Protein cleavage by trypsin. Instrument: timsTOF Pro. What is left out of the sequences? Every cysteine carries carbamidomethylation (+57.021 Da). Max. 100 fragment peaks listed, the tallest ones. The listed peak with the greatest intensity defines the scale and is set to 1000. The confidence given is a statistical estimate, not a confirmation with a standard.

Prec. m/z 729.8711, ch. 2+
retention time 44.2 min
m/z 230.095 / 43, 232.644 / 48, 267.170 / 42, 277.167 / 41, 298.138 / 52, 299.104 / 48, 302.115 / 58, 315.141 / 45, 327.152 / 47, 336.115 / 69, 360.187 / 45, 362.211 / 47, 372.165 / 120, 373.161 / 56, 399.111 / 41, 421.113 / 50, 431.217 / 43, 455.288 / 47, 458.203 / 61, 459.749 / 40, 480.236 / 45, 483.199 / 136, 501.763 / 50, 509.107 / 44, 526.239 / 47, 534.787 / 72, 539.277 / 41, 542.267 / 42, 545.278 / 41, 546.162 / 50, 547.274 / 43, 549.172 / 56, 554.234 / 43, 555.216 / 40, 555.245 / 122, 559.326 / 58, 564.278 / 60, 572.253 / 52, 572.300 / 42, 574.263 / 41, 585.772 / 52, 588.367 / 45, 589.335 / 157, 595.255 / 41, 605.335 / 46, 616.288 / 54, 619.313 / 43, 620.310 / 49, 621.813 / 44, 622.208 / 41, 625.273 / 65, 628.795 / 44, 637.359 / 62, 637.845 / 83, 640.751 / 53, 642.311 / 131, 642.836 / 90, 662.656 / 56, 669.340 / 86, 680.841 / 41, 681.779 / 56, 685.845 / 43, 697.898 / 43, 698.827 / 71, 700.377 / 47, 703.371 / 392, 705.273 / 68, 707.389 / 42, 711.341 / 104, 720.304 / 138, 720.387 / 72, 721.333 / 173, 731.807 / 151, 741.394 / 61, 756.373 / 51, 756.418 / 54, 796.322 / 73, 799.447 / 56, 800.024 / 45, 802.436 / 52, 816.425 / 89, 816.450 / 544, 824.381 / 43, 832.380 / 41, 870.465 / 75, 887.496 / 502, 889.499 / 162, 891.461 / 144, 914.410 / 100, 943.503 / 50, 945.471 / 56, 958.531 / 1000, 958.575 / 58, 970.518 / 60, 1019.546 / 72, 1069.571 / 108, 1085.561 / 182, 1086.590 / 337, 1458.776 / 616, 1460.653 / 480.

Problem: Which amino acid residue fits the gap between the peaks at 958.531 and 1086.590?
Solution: They sit 128.059 apart, and that matches glutamine (Q) (residue mass 128.059).

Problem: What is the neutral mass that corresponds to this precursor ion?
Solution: 1457.728 Da, where the mass equals 2 times (m/z − 1.00728).

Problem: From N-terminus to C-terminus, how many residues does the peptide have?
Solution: 13 residues in total.

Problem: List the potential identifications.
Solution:
#1 EGWQAALNSQQVK (confident)

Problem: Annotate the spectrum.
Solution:
| m/z | ion |
|---|---|
| 589.335 | y5 |
| 703.371 | y6 |
| 816.450 | y7 |
| 887.496 | y8 |
| 958.531 | y9 |
| 1086.590 | y10 |
| 572.253 | b5 |
| 756.373 | b7 |
| 572.300 | y5-NH3 |
| 870.465 | y8-NH3 |
| 1069.571 | y10-NH3 |
| 534.787 | y10-H2O(2+) |
| 483.199 | b4-H2O |
| 554.234 | b5-H2O |
| 555.216 | b5-NH3 |
| 625.273 | b6-H2O |
| 372.165 | internal-GWQ |
| 458.203 | internal-NSQQ |

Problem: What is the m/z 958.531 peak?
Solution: m/z 958.531 represents y9, namely the last 9 residues (AALNSQQVK), charge 1+.

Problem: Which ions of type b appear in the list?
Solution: b5 and b7.